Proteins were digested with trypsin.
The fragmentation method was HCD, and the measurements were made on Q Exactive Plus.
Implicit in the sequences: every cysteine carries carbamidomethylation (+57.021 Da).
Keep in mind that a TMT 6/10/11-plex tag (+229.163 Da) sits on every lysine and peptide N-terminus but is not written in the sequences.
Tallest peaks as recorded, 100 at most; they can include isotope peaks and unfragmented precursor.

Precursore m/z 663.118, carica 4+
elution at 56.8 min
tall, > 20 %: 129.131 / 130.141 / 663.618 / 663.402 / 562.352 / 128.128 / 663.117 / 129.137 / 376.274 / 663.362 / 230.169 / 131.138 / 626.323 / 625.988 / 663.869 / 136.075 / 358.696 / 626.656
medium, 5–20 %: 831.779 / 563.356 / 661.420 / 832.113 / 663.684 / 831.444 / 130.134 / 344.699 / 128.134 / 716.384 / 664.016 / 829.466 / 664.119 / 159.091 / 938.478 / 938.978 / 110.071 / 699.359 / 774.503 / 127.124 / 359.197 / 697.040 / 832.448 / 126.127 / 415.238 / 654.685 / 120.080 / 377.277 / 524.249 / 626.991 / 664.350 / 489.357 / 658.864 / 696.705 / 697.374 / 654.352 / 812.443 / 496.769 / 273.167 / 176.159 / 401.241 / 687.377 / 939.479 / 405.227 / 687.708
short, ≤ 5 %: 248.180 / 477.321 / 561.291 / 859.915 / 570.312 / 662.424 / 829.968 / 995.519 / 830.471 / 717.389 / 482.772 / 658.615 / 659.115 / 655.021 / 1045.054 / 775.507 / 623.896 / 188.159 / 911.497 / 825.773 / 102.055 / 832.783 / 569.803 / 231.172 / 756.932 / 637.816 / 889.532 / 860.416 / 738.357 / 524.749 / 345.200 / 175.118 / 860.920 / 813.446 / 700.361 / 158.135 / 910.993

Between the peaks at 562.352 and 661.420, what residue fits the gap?
Peak-to-peak difference 99.068; matches valine (V), residue mass 99.068.

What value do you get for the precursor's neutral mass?
2648.443 Da, calculated as (m/z − 1.00728) × 4.

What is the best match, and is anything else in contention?
RGSGELYEH(+15.99)EKDLVWK (fairly high)

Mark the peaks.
{"102.055": "E immonium", "110.071": "H immonium", "126.127": "reporter ion", "127.124": "reporter ion", "128.128": "reporter ion", "128.134": "reporter ion", "129.131": "reporter ion", "129.137": "reporter ion", "130.134": "reporter ion", "130.141": "reporter ion", "131.138": "reporter ion", "136.075": "Y immonium", "159.091": "W immonium", "230.169": "whole tag", "231.172": "whole tag 13C", "273.167": "y2-NH3^2+", "358.696": "b5^2+", "359.197": "b5^2+ 13C", "376.274": "y1", "377.277": "y1 13C", "415.238": "b6^2+", "496.769": "b7^2+", "561.291": "b8^2+", "562.352": "y2", "563.356": "y2 13C", "570.312": "b4-NH3", "623.896": "y6^2+", "625.988": "b12^3+", "626.323": "b12^3+ 13C", "626.656": "b12^3+ 13C2", "626.991": "b12^3+ 13C3", "637.816": "b9^2+", "658.615": "precursor-H2O^4+", "658.864": "precursor-NH3^4+", "659.115": "precursor-NH3^4+ 13C", "661.420": "y3", "662.424": "y3 13C", "663.117": "precursor^4+", "663.362": "precursor^4+ 13C", "663.618": "precursor^4+ 13C2", "663.869": "precursor^4+ 13C3", "696.705": "b14^3+", "697.040": "b14^3+ 13C", "697.374": "b14^3+ 13C2", "699.359": "b5-NH3", "700.361": "b5-NH3 13C", "716.384": "b5", "717.389": "b5 13C", "774.503": "y4", "775.507": "y4 13C", "812.443": "b6-NH3", "813.446": "b6-NH3 13C", "829.466": "b6", "830.471": "b6 13C", "889.532": "y5", "910.993": "y10^2+", "911.497": "y10^2+ 13C", "938.478": "b12^2+", "938.978": "b12^2+ 13C", "939.479": "b12^2+ 13C2"}

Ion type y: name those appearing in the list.
y1, y2, y3, y4, y5, y6 and y10.

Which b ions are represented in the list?
b5, b6, b7, b8, b9, b12 and b14.

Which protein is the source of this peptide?
Phosphatidylinositol 4,5-bisphosphate 3-kinase catalytic subunit delta isoform (Pik3cd, O35904), residues 517 to 532 (shared; other genes: 1).

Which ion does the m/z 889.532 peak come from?
The peak at m/z 889.532 comes from y5, that is, the last 5 residues (DLVWK), charge 1+.